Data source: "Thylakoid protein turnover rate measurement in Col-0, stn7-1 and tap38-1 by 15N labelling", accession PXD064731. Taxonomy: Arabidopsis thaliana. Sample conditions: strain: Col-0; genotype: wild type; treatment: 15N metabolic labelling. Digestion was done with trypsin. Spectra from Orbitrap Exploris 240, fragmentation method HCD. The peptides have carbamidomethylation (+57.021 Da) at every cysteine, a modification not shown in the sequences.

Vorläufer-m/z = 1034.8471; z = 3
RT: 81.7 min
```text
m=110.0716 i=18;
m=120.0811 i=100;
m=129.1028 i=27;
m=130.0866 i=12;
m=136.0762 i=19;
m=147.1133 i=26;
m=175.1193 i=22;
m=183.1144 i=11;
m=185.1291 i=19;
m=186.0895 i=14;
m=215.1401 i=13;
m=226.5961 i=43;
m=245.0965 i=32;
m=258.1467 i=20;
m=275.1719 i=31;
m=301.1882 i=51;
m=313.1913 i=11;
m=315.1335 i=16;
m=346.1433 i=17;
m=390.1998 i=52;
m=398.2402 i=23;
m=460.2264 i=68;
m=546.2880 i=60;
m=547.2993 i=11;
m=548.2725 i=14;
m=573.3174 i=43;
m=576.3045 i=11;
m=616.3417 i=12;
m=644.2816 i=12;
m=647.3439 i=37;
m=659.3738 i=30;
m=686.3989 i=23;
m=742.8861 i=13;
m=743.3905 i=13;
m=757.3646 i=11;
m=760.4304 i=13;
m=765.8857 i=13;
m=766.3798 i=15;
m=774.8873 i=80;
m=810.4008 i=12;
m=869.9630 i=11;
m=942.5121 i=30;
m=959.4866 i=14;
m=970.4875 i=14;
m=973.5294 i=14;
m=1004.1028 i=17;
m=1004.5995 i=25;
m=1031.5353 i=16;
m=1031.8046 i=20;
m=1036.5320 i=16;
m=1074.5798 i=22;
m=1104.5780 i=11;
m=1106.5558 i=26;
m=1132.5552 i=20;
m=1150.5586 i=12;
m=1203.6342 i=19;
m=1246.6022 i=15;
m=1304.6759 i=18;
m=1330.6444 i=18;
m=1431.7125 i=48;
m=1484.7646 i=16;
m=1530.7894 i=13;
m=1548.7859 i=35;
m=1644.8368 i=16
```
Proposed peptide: LAFSEVLSSDTVFSAPM(ox)TETNSLLGVDQK (prob. 0.99)
PTMs: oxidation on M17; Elemental formula: C135H216N32O49S; Calculated monoisotopic mass: 3101.5115 Da; Mass error: +2.6 ppm; Explained intensity: 52%; Cleavages seen: 16 of 28; Neutral mass: 3101.519 Da; Stretches of unproven order: L1-A2, F3-E5, S8-T11, V12-S14, P16-M17, N21-L23, G25-V26
Peak assignments:
147.1133  y1
275.1719  y2
390.1998  y3
546.2880  y5
659.3738  y6
973.5294  y9
1074.5798  y10
1203.6342  y11
1304.6759  y12
1548.7859  y14
774.8873  y14^2
810.4008  y15^2
185.1291  b2
548.2725  b5
647.3439  b6
760.4304  b7
1150.5586  b11
129.1028  y1-H2O
130.0866  y1-NH3
258.1467  y2-NH3
1484.7646  y14-CH4SO
742.8861  y14-CH4SO^2
765.8857  y14-H2O^2
766.3798  y14-NH3^2
1132.5552  b11-H2O
245.0965  int PM(ox)
346.1433  int PM(ox)T
120.0811  imm. F
743.3905  y14-CH4SO^2+i